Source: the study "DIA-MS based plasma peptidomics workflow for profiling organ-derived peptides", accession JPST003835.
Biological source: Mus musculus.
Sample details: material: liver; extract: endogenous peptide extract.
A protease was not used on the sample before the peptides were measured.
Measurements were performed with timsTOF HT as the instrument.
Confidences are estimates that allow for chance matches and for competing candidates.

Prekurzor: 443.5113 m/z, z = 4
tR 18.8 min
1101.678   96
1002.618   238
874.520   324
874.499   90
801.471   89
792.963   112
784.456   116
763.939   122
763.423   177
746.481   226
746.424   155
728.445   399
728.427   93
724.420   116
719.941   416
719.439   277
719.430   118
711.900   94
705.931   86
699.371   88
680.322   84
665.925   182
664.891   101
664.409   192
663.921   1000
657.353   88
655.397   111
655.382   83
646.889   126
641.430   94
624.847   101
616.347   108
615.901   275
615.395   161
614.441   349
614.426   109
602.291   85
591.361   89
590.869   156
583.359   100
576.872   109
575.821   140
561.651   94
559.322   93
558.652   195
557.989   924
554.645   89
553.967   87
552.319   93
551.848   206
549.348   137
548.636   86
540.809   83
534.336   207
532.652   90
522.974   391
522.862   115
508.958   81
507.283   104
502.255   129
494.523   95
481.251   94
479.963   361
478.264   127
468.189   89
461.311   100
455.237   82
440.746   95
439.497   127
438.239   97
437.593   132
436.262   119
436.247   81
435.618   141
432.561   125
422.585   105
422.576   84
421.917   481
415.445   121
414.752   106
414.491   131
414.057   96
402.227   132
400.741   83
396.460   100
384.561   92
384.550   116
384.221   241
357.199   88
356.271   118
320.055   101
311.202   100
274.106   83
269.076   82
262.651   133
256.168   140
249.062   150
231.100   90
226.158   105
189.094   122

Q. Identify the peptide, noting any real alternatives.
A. VSEEPKVKEMVRVLK
Confidence in the match: near certain, 99%

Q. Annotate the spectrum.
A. [(440.75, "b8-NH3++"), (557.99, "y14+++"), (614.44, "y5"), (615.40, "y10++"), (663.92, "y11++"), (719.43, "y12-H2O++"), (728.45, "y12++"), (784.46, "y13-NH3++"), (792.96, "y13++"), (874.52, "y7"), (1002.62, "y8"), (1101.68, "y9")]

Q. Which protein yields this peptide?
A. Large ribosomal subunit protein uL10m (Mrpl10, Q3TBW2), residues 155 to 169.

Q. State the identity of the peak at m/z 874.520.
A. m/z 874.520: y7, the last 7 residues (EMVRVLK), charge 1+.

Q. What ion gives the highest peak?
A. Ion y11++ is the peak at m/z 663.921: the last 11 residues (PKVKEMVRVLK), charge 2+.